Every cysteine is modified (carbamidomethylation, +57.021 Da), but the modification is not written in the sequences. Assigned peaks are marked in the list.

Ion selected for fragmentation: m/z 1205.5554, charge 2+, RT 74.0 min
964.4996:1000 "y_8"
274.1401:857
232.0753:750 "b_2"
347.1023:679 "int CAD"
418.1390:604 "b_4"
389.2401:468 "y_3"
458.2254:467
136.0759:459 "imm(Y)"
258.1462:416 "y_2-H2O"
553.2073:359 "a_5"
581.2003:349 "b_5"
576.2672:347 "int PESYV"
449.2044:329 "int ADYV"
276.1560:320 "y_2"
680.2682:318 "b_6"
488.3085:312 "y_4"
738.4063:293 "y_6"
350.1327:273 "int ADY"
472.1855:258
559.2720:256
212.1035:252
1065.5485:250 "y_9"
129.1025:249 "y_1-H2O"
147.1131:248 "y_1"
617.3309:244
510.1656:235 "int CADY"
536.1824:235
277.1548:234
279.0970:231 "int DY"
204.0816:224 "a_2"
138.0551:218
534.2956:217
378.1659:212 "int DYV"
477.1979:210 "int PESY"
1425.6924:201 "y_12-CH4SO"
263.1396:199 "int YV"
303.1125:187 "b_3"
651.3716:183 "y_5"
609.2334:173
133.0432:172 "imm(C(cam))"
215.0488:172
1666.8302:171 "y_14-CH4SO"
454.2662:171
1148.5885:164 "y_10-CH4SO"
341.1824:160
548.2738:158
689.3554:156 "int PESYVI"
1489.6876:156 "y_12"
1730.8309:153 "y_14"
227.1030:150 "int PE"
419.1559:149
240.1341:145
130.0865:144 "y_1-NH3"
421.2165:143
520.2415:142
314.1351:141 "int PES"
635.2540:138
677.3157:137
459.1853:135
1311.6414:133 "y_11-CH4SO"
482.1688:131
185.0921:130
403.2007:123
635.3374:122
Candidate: ACADYVLQNYM[+15.9949]TPESYVIEK
Estimated probability: 0.99
Modifications: oxidation on M11
Precursor error: +3.9 ppm
Explained intensity: 67%
Bonds covered: 14 of 19
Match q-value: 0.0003
From protein: Haem-binding uptake Tiki superfamily ChaN domain-containing protein (TDE_1290, Q73N65)
Protein's organism: Treponema denticola

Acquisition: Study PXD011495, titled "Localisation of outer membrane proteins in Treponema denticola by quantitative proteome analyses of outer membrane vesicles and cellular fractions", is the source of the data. Sample organism: Treponema denticola ATCC 35405. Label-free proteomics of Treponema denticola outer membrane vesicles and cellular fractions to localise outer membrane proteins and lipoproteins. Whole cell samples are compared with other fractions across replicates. The sample: strain: ATCC 35405. The protease here was trypsin. For these measurements the instrument was Q Exactive and fragmentation was done by HCD.